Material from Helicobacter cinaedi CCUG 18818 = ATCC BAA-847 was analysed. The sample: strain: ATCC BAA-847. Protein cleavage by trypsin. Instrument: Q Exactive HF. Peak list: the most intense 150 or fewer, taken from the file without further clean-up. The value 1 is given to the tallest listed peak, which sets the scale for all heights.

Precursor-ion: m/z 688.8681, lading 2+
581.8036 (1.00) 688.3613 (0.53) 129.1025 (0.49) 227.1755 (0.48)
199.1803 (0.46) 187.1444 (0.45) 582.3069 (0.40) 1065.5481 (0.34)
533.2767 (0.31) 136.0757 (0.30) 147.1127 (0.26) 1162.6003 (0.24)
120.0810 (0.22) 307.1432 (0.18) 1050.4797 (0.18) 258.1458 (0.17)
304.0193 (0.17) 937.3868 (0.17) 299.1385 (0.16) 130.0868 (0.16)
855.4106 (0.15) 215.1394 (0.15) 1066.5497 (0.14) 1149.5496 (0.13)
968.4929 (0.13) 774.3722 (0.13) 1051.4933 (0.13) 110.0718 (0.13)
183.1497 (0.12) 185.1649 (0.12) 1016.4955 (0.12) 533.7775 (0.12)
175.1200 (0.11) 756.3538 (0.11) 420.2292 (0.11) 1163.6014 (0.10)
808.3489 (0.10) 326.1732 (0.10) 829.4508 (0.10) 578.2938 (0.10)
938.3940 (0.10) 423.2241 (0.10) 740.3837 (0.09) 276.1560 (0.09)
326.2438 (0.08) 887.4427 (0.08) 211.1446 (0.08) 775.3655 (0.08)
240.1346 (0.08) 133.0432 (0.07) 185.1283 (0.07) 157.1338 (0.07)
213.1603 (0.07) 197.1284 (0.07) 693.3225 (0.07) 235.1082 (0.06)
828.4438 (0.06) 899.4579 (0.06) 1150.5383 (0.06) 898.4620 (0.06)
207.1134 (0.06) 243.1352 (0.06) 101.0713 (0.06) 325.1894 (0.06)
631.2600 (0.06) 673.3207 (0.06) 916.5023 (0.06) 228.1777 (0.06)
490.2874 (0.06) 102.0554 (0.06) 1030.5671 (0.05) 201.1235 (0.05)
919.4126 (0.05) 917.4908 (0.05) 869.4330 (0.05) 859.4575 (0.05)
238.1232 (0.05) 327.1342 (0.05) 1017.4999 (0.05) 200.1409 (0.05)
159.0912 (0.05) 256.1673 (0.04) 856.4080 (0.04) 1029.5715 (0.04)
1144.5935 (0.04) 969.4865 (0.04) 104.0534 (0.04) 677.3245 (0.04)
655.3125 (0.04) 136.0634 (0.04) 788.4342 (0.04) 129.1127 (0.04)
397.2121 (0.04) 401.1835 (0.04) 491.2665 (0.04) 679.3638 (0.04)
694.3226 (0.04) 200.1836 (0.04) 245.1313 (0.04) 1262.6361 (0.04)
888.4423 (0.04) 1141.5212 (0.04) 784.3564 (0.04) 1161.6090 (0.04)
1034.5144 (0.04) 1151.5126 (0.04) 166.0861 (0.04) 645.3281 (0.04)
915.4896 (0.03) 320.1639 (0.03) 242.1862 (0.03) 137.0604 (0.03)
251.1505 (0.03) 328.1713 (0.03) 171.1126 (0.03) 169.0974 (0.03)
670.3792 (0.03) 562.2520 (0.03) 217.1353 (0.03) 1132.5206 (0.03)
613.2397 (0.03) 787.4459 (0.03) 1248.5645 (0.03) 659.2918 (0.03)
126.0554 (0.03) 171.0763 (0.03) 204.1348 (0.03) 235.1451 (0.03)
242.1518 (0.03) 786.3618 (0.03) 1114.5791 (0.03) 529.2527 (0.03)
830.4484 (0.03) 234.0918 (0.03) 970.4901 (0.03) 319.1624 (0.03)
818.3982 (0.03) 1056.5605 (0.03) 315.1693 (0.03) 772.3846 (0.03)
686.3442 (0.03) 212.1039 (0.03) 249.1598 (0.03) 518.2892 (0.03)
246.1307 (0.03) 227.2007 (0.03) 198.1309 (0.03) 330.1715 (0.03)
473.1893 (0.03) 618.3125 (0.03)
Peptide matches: {"TIPPLDSYTIEK": "99%"}
Mods: none; Mass error: -1.3 ppm; Source protein: Metallopeptidase (HCBAA847_1911, A0AAI8MP15); Organism: Helicobacter cinaedi; Precursor neutral mass: 1375.722 Da
Fragment matches: 147.1127 is y1 | 276.1560 is y2 | 490.2874 is y4 | 740.3837 is y6 | 855.4106 is y7 | 968.4929 is y8 | 1065.5481 is y9 | 533.2767 is y9(2+) | 1162.6003 is y10 | 581.8036 is y10(2+) | 215.1394 is b2 | 129.1025 is y1-18 | 130.0868 is y1-17 | 258.1458 is y2-18 | 1144.5935 is y10-18 | 197.1284 is b2-18 | 869.4330 is b8-18 | 187.1444 is a2 | 326.1732 is int. PLD | 423.2241 is int. PPLD | 673.3207 is int. PPLDSY | 102.0554 is imm(E) | 136.0757 is imm(Y) | 533.7775 is y9(2+)+i | 582.3069 is y10(2+)+i | 856.4080 is y7+i | 1066.5497 is y9+i | 1163.6014 is y10+i